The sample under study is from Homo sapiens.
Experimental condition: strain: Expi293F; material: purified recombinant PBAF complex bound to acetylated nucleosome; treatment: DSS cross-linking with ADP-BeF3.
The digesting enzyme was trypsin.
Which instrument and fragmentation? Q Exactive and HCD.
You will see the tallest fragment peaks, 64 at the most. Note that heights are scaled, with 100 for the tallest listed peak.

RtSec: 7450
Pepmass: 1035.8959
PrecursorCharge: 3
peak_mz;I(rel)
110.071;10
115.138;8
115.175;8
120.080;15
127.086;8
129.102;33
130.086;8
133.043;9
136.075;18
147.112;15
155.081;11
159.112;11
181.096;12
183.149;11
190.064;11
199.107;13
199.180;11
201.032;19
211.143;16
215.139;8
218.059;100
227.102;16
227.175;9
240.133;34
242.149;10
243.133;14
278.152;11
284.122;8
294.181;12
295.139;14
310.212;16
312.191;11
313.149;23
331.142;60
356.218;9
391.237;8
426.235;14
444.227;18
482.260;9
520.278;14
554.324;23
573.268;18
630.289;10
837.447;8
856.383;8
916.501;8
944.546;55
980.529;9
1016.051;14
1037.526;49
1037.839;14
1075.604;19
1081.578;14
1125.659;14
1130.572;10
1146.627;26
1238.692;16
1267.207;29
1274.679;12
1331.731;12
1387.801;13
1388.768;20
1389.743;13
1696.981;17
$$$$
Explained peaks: 127.086 int. GP-CO, 129.102 y1-H2O, 130.086 y1-NH3, 133.043 immonium C(cam), 147.112 y1, 155.081 int. GP, 181.096 int. PT-H2O, 183.149 int. PL-CO, 190.064 a2, 199.107 int. PT, 199.180 int. IL-CO, 211.143 int. PL, 215.139 int. TL, 218.059 b2, 227.102 int. PE, 227.175 int. IL, 242.149 int. QL, 243.133 int. LE, 278.152 y2, 284.122 int. EGP, 294.181 int. PTL-H2O, 295.139 int. PSQ-H2O, 310.212 int. PLV, 312.191 int. PTL, 313.149 int. PSQ, 331.142 b3, 356.218 int. ILE, 391.237 y3, 426.235 int. PSQL, 444.227 b4, 520.278 y4, 554.324 int. PSQLK, 573.268 b5, 630.289 b6, 856.383 b8, 916.501 b17^2, 944.546 y8, 980.529 b18^2, 1016.051 b19^2, 1081.578 b20^2, 1125.659 y20^2, 1146.627 y10, 1238.692 y22^2, 1267.207 y23^2, 1274.679 y11, 1331.731 y24^2, 1696.981 y15
Leading candidate: GC(+57.02)ILEGPEPSQLKPLVIQAMPTLIELMK
Reliability: 99%
Other candidates: none found
Mods: carbamidomethylation on C2 | Precursor mass error: -0.9 ppm | Share of listed intensity explained: 75% | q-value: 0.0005 | Protein's organism: Homo sapiens | Termini: one end was not made by the enzyme